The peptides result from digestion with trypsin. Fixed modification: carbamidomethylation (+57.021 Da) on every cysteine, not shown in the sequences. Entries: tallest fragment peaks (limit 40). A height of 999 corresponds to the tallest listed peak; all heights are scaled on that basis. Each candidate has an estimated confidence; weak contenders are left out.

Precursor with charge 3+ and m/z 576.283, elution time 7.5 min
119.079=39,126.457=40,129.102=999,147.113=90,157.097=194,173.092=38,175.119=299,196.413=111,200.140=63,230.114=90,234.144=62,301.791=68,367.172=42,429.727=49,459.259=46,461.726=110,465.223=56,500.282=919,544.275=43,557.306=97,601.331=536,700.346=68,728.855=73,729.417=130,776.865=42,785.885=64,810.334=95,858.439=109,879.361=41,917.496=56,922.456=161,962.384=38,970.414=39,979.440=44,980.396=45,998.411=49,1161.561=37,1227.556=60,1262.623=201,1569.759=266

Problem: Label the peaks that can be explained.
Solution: a2+ (129.102) | y4+ (500.282) | y5+ (601.331) | y1+ (175.119) | y11+ (1262.623) | b2+ (157.097) | y6+ (729.417) | b8+ (810.334) | y13++ (728.855) | y12++ (700.346) | y14++ (785.885) | b12+ (1227.556) | b5+ (465.223) | y8+ (917.496) | b10+ (998.411) | y8++ (459.259) | b10-H2O+ (980.396) | b15++ (776.865) | b9-H2O+ (879.361) | y10+ (1161.561)

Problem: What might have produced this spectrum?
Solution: GVNGHTEDSTKTPLDR
Estimated confidence: 99%

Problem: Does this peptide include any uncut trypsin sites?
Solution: 1, after K11.

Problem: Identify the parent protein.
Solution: Hydroxymethylglutaryl-CoA synthase (SMACR_06340, A0A8S8ZYV6), residues 235 to 250.